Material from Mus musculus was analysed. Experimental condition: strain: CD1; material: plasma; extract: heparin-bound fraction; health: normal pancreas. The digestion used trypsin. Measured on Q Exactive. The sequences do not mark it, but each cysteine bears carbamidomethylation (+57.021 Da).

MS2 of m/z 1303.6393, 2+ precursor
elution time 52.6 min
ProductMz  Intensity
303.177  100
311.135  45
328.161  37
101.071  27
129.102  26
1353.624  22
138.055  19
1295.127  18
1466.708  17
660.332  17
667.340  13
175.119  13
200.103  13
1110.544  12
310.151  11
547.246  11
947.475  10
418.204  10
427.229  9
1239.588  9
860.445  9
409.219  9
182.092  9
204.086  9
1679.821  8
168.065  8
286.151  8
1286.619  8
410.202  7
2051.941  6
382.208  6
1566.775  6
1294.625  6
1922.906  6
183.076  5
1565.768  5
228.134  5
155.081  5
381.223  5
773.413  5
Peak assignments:
ion	m/z
a1	101.071
y1	175.119
b2-18	182.092
b2-17	183.076
b2	200.103
internal-QV	228.134
y2-17	286.151
y2	303.177
b3-18	310.151
b3-17	311.135
b3	328.161
b4-18	409.219
b4-17	410.202
y3	418.204
b4	427.229
y4	547.246
y5	660.332
b6-17	667.340
y6	773.413
y7	860.445
y8	947.475
y9	1110.544
y10	1239.588
parent-18^2+	1294.625
parent-17^2+	1295.127
y11	1353.624
y12	1466.708
y13	1565.768
y13 isotope	1566.775
y14	1679.821
y16	1922.906
y17	2051.941
Possible identities: {"QAQVKENENVINEYSSILEDQR": "99%"}
Modified residues: none
Molecular formula: C109H176N32O42
Share of listed intensity explained: 85%
Bond coverage: 19 of 21
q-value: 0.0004
Protein: Fibrinogen beta chain (Fgb, Q8K0E8)
Protein positions: 149-170
Measured neutral mass: 2605.264 Da